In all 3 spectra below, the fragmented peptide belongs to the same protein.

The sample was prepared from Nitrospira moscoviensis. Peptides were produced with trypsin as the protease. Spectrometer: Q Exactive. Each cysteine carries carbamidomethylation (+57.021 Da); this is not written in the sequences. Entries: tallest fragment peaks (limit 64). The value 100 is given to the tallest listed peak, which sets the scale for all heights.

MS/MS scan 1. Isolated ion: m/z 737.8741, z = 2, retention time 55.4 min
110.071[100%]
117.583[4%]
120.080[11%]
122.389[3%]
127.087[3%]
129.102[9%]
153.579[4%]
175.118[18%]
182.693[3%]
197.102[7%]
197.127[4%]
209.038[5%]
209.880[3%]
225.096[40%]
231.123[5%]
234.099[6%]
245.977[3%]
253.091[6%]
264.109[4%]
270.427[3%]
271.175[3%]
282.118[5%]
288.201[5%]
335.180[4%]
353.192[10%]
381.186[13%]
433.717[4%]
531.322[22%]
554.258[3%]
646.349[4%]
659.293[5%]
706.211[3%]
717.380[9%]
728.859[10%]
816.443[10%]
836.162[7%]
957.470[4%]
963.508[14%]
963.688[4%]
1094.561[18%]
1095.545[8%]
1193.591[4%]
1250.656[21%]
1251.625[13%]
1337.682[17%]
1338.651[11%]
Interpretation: HSGVMFVADVAVSR
How sure: 0.99
Fragment assignments: imm. H at 110.071, imm. F at 120.080, y(1) at 175.118, a(2) at 197.102, b(2) at 225.096, b(3)-H2O at 264.109, b(3) at 282.118, a(4) at 353.192, b(4) at 381.186, y(5) at 531.322, y(6) at 646.349, b(6) at 659.293, y(7) at 717.380, y(10) at 1094.561, y(12) at 1250.656, y(13) at 1337.682

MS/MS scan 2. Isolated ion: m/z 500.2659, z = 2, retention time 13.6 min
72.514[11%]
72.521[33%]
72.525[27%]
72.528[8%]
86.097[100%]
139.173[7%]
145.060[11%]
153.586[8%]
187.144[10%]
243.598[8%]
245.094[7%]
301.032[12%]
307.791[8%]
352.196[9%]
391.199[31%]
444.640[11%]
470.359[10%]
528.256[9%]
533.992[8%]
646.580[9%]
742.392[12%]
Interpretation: SGLTLHPM[+15.9949]K
How sure: 0.99
Fragment assignments: imm. L/I at 86.097, b(2) at 145.060, PM[+15.9949] internal at 245.094, TLH internal at 352.196, y(3) at 391.199, y(4) at 528.256, y(6) at 742.392

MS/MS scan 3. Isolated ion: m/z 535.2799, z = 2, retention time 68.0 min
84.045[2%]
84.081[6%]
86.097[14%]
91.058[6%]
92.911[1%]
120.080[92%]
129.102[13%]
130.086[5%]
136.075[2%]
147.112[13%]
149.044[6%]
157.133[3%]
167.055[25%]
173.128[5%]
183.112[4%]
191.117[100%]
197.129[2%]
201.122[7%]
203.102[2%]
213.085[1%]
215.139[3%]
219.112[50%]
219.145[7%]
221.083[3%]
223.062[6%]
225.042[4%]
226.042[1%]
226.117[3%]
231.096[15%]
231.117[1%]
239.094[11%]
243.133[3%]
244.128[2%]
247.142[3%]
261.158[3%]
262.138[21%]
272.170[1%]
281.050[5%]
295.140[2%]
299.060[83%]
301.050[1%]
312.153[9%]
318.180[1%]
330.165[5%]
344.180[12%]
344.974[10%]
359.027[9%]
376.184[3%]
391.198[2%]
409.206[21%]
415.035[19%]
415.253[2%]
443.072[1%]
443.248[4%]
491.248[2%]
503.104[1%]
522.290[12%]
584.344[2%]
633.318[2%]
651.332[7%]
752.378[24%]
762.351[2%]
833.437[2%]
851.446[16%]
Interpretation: AFVTELFDK
How sure: 0.99
Fragment assignments: imm. E-H2O at 84.045, imm. K-NH3 at 84.081, imm. L/I at 86.097, imm. F at 120.080, y(1)-H2O at 129.102, y(1)-NH3 at 130.086, y(1) at 147.112, VT-CO internal at 173.128, VT-H2O internal at 183.112, a(2) at 191.117, VT internal at 201.122, TE-CO internal at 203.102, TE-H2O internal at 213.085, EL-CO internal at 215.139, b(2) at 219.112, TE internal at 231.096, EL internal at 243.133, y(2)-H2O at 244.128, FV internal at 247.142, LF internal at 261.158, y(2) at 262.138, VTE-H2O internal at 312.153, b(3) at 318.180, VTE internal at 330.165, TEL internal at 344.180, LFD internal at 376.184, y(3)-H2O at 391.198, y(3) at 409.206, VTEL internal at 443.248, y(8)-NH3++ at 491.248, y(4) at 522.290, y(5)-H2O at 633.318, y(5) at 651.332, y(6) at 752.378, y(7)-H2O at 833.437, y(7) at 851.446

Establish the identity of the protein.
Nitrogen regulatory protein P-II (glnB, A0A0K2GJU3).

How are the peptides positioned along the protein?
SGLTLHPMK (2-10), AFVTELFDK (22-30), HSGVMFVADVAVSR (89-102).

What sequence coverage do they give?
Coverage: 32 of 113 residues, 28%.